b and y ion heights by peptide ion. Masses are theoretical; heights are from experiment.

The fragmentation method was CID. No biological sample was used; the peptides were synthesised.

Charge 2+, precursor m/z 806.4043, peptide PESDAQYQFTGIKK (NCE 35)
227.103(5) (b2)
275.208(14) (y2)
314.135(10) (b3)
429.162(19) (b4)
445.313(24) (y4)
500.199(43) (b5)
546.361(33) (y5)
556.809(29) (y9^2)
592.327(14) (y10^2)
628.257(19) (b6)
649.841(5) (y11^2)
693.429(67) (y6)
733.352(67) (b13^2)
757.878(19) (y13^2)
791.321(33) (b7)
821.488(43) (y7)
919.379(19) (b8)
984.551(100) (y8)
1066.448(10) (b9)
1112.610(5) (y9)
1167.495(10) (b10)
1224.517(10) (b11)
1337.601(24) (b12)
1465.696(14) (b13)

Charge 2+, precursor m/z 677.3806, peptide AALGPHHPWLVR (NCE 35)
256.166(1) (b3)
274.187(11) (y2)
387.271(5) (y3)
404.235(7) (y6^2)
410.240(2) (b5)
472.764(13) (y7^2)
484.248(1) (b9^2)
521.291(22) (y8^2)
540.791(10) (b10^2)
547.299(24) (b6)
549.801(50) (y9^2)
573.351(5) (y4)
590.325(5) (b11^2)
606.343(34) (y10^2)
641.862(11) (y11^2)
670.404(100) (y5)
684.358(17) (b7)
781.410(3) (b8)
807.462(60) (y6)
944.521(7) (y7)
967.490(4) (b9)
1041.574(13) (y8)
1080.574(8) (b10)
1098.596(12) (y9)
1179.642(20) (b11)

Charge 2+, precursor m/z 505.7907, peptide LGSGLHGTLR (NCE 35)
171.113(3) (b2)
175.119(9) (y1)
258.145(5) (b3)
288.203(6) (y2)
292.169(25) (y5^2)
315.166(11) (b4)
348.711(3) (y6^2)
377.222(17) (y7^2)
389.251(9) (y3)
418.735(5) (b9^2)
420.738(98) (y8^2)
428.250(18) (b5)
446.272(80) (y4)
449.249(80) (y9^2)
565.309(40) (b6)
583.331(100) (y5)
622.331(8) (b7)
696.415(12) (y6)
723.378(5) (b8)
753.437(12) (y7)
836.462(9) (b9)
840.469(11) (y8)
897.490(5) (y9)

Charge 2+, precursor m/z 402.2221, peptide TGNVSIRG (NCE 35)
159.076(8) (b2)
232.140(7) (y2)
273.119(21) (b3)
323.188(20) (y6^2)
345.224(20) (y3)
351.698(2) (y7^2)
364.706(11) (b7^2)
372.188(47) (b4)
432.257(100) (y4)
459.220(5) (b5)
531.325(34) (y5)
572.304(2) (b6)
645.368(26) (y6)
702.389(4) (y7)

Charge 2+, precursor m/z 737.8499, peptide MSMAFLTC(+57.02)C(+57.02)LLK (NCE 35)
219.080(3) (b2)
260.197(7) (y2)
350.120(13) (b3)
373.281(5) (y3)
397.699(2) (y6^2)
421.157(12) (b4)
454.241(3) (y7^2)
527.775(8) (y8^2)
533.312(28) (y4)
568.226(23) (b5)
628.814(27) (y10^2)
672.330(32) (y11^2)
681.310(42) (b6)
693.342(62) (y5)
782.358(10) (b7)
794.390(100) (y6)
907.474(88) (y7)
942.388(5) (b8)
1054.542(52) (y8)
1102.419(3) (b9)
1125.579(23) (y9)
1215.503(17) (b10)
1256.620(8) (y10)
1328.587(32) (b11)
1343.652(2) (y11)

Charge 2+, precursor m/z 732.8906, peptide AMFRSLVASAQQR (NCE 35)
303.178(4) (y2)
330.675(1) (y6^2)
350.153(2) (b3)
353.689(4) (b6^2)
380.209(6) (y7^2)
403.223(2) (b7^2)
431.236(8) (y3)
436.751(5) (y8^2)
438.742(2) (b8^2)
480.267(2) (y9^2)
482.258(2) (b9^2)
502.273(16) (y4)
506.254(27) (b4)
517.776(3) (b10^2)
558.318(15) (y10^2)
581.805(1) (b11^2)
589.305(37) (y5)
593.286(10) (b5)
631.852(18) (y11^2)
645.835(5) (b12^2)
660.342(91) (y6)
697.372(18) (y12^2)
706.370(18) (b6)
759.411(55) (y7)
805.439(43) (b7)
872.495(39) (y8)
876.476(39) (b8)
959.527(100) (y9)
963.508(22) (b9)
1034.545(32) (b10)
1162.604(34) (b11)
1262.696(12) (y11)
1290.662(35) (b12)

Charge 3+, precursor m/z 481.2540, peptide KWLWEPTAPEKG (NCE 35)
204.134(8) (y2)
214.636(1) (b3^2)
215.618(7) (y4^2)
251.137(7) (y5^2)
301.661(3) (y6^2)
307.676(11) (b4^2)
315.182(9) (b2)
350.187(100) (y7^2)
372.197(26) (b5^2)
414.709(5) (y8^2)
420.724(4) (b6^2)
428.266(19) (b3)
430.230(76) (y4)
471.248(26) (b7^2)
501.267(12) (y5)
506.766(35) (b8^2)
507.748(5) (y9^2)
555.293(14) (b9^2)
564.290(1) (y10^2)
602.314(7) (y6)
614.345(36) (b4)
657.330(1) (y11^2)
683.861(9) (b11^2)
699.367(30) (y7)
743.388(89) (b5)
941.488(3) (b7)
1012.525(3) (b8)

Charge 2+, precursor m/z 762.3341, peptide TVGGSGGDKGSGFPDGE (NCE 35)
417.162(60) (y4)
554.257(2) (b13^2)
564.230(5) (y5)
602.783(2) (b14^2)
621.251(6) (y6)
631.268(4) (b8)
633.765(2) (y14^2)
660.297(12) (b15^2)
662.276(29) (y15^2)
688.807(5) (b16^2)
708.284(3) (y7)
711.810(2) (y16^2)
816.385(3) (b10)
893.400(3) (y9)
903.417(9) (b11)
960.438(6) (b12)
1008.427(2) (y10)
1065.448(3) (y11)
1107.506(100) (b13)
1122.470(7) (y12)
1209.502(2) (y13)
1266.523(2) (y14)
1323.545(9) (y15)

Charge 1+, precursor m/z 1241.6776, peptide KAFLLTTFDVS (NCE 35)
460.292(1) (b4)
573.376(8) (b5)
674.424(7) (b6)
775.471(8) (b7)
782.393(1) (y7)
895.477(1) (y8)
922.540(24) (b8)
1037.567(42) (b9)
1136.635(100) (b10)

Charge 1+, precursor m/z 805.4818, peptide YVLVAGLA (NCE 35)
263.139(2) (b2)
331.198(1) (y4)
376.223(4) (b3)
430.266(5) (y5)
475.292(8) (b4)
543.350(4) (y6)
546.329(12) (b5)
603.350(16) (b6)
716.434(100) (b7)

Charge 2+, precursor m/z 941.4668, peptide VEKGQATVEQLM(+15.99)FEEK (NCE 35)
276.155(2) (y2)
357.213(2) (b3)
405.198(3) (y3)
414.235(4) (b4)
542.293(10) (b5)
552.266(12) (y4)
613.330(14) (b6)
635.305(8) (y10^2)
665.837(2) (b12^2)
670.824(1) (y11^2)
699.302(17) (y5)
714.378(11) (b7)
739.371(1) (b13^2)
763.364(2) (y13^2)
803.893(1) (b14^2)
812.386(14) (y6)
813.446(25) (b8)
827.411(100) (y14^2)
868.414(6) (b15^2)
891.933(18) (y15^2)
1069.487(43) (y8)
1070.548(24) (b10)
1168.555(23) (y9)
1183.632(14) (b11)
1269.603(34) (y10)
1330.667(12) (b12)
1340.640(27) (y11)
1468.699(4) (y12)
1477.736(5) (b13)
1525.720(27) (y13)
1606.778(10) (b14)
1653.815(1) (y14)
1735.821(2) (b15)

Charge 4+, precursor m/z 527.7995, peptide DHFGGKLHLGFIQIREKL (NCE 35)
229.095(19) (b4^2)
253.093(68) (b2)
260.197(8) (y2)
300.527(16) (y7^3)
378.195(3) (b7^2)
389.239(5) (y3)
393.745(8) (y6^2)
400.162(32) (b3)
406.252(8) (y10^3)
441.572(8) (b12^3)
446.725(19) (b8^2)
450.287(8) (y7^2)
451.938(14) (y11^3)
457.183(8) (b4)
484.258(24) (b13^3)
489.633(27) (y12^3)
503.267(27) (b9^2)
514.204(32) (b5)
532.331(3) (y13^3)
545.341(11) (y4)
551.338(8) (y14^3)
552.332(54) (y9^2)
570.346(100) (y15^3)
573.986(5) (b15^3)
605.312(19) (b11^2)
608.874(62) (y10^2)
617.000(19) (b16^3)
619.368(95) (y16^3)
642.299(19) (b6)
658.425(16) (y5)
659.699(41) (b17^3)
661.854(22) (b12^2)
665.055(3) (y17^3)
677.404(38) (y11^2)
725.883(32) (b13^2)
733.946(14) (y12^2)
755.383(8) (b7)
786.483(16) (y6)
826.504(5) (y14^2)
855.015(3) (y15^2)
899.567(3) (y7)
924.997(5) (b16^2)
1103.657(3) (y9)

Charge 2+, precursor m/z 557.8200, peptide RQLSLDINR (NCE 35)
175.119(7) (y1)
357.201(1) (b6^2)
398.251(2) (b3)
402.246(81) (y3)
470.764(1) (b8^2)
485.283(2) (b4)
517.273(3) (y4)
598.367(4) (b5)
630.357(1) (y5)
713.394(100) (b6)
717.389(3) (y6)
826.478(8) (b7)
830.473(6) (y7)
940.521(13) (b8)
958.532(13) (y8)